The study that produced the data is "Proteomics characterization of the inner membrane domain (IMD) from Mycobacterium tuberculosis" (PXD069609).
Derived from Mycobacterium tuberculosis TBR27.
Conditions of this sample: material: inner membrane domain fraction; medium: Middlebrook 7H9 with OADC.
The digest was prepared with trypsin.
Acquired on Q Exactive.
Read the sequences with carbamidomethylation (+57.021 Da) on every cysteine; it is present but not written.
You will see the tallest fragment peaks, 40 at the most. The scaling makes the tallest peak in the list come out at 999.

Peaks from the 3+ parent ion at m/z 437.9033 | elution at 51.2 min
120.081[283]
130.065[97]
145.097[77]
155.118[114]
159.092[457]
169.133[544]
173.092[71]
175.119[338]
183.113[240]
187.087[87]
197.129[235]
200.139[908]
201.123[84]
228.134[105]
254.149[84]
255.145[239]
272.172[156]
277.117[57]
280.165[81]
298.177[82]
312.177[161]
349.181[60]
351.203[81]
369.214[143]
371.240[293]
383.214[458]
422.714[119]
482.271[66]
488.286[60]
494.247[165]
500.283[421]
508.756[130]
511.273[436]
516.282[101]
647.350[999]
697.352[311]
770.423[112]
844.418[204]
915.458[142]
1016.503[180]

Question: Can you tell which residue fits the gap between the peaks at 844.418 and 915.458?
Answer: A residue mass of 71.037, that of alanine (A), matches the observed gap of 71.040.

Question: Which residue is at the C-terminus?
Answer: R = arginine.

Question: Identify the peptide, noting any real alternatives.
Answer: VPVTAFWQAHR, confident

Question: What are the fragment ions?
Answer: 175.119 is y1; 312.177 is y2; 383.214 is y3; 511.273 is y4; 697.352 is y5; 349.181 is y5²⁺; 844.418 is y6; 422.714 is y6²⁺; 915.458 is y7; 1016.503 is y8; 508.756 is y8²⁺; 197.129 is b2; 494.247 is y4-NH3; 169.133 is a2; 145.097 is internal TA-CO; 173.092 is internal TA; 183.113 is internal VT-H2O; 201.123 is internal VT; 280.165 is internal PVT-H2O; 298.177 is internal PVT; 369.214 is internal PVTA; 516.282 is internal PVTAF; 120.081 is immonium F; 159.092 is immonium W

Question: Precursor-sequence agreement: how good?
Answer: The deviation from the calculated m/z of 437.9034 is -0.2 ppm.

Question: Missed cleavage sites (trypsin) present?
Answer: Zero missed sites.

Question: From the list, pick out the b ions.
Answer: b2.